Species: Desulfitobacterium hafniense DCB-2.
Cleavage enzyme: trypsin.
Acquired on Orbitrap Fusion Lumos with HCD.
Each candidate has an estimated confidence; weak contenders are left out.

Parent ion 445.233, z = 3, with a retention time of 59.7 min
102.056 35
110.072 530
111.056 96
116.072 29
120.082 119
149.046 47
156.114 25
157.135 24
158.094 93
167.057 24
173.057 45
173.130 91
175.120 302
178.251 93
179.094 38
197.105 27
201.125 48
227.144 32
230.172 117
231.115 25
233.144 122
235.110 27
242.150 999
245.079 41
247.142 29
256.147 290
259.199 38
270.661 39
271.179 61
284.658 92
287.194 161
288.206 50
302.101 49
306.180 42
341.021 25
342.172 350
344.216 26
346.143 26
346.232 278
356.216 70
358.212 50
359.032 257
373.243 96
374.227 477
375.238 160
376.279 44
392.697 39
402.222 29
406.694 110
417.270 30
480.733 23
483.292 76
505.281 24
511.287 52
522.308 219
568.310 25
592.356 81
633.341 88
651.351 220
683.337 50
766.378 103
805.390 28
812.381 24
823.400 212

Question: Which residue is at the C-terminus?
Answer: R, that is, arginine.

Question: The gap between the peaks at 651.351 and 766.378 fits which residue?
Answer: Here the gap is 115.027, a match for aspartate (D) with its residue mass of 115.027.

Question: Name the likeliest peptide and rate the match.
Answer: [+229.1629]-GSHGDEFSLR [secure, 99%]

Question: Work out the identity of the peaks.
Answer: 102.056 Imm-E, 110.072 Imm-H, 120.082 Imm-F, 158.094 y1-NH3, 173.057 internal GD, 173.130 internal SL-CO, 175.120 y1, 201.125 internal SL, 230.172 cleaved tag, 235.110 internal FS, 245.079 internal DE, 247.142 b3-H2O^2, 256.147 b3^2, 259.199 a1, 271.179 y2-NH3, 284.658 b4^2, 287.194 b1, 288.206 y2, 302.101 internal GDE, 342.172 b5^2, 346.232 a2, 356.216 b2-H2O, 358.212 y3-NH3, 374.227 b2, 375.238 y3, 406.694 b6^2, 480.733 y8^2, 483.292 a3, 505.281 y4-NH3, 511.287 b3, 522.308 y4, 568.310 b4, 633.341 y5-H2O, 651.351 y5, 683.337 b5, 766.378 y6, 805.390 y7-H2O, 812.381 b6, 823.400 y7